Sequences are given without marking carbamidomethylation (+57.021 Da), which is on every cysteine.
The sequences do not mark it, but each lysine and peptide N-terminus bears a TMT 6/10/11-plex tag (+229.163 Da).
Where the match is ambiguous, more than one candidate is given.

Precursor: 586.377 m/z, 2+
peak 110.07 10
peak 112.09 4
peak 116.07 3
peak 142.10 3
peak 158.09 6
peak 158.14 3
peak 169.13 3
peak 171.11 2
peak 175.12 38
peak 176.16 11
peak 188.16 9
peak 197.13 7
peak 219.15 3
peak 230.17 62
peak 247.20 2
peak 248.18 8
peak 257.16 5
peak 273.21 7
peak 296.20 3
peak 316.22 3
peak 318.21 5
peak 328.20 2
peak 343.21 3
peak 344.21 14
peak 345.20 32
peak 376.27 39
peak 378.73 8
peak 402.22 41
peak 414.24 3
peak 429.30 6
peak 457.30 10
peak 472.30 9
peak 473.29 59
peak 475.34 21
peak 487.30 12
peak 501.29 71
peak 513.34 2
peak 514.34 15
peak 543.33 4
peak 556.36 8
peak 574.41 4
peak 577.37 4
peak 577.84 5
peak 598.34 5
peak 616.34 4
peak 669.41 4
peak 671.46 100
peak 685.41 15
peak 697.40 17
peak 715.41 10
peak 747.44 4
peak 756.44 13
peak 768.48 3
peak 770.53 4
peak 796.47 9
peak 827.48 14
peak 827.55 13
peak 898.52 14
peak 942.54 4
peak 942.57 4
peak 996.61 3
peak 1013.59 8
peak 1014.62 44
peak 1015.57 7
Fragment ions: 376.27 y1 +K | 475.34 y2 +V | 574.41 y3 +V | 671.46 y4 +P | 770.53 y5 +V | 827.55 y6 +G | 345.20 b1 +D | 402.22 b2 +G | 501.29 b3 +V | 598.34 b4 +P | 697.40 b5 +V | 796.47 b6 +V | 473.29 a3 | 669.41 a5 | 768.48 a6 | 577.37 parent-18^2+ | 169.13 int. VP-28 | 197.13 int. VP | 296.20 int. VPV | 230.17 cleaved tag
Proposed peptides:
1. DGVPVVK, 0.99
Chemical formula: C48[13C]8H96N10[15N]2O14; Backbone bonds with an ion: 6 of 6; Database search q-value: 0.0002; Organism: Nematostella vectensis; Measured neutral mass: 1170.739 Da; Order taken from the database: none

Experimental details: Species sampled: Nematostella vectensis. Sample conditions: material: decellularized mesoglea (extracellular matrix). The protease here was trypsin. The instrument was Q Exactive.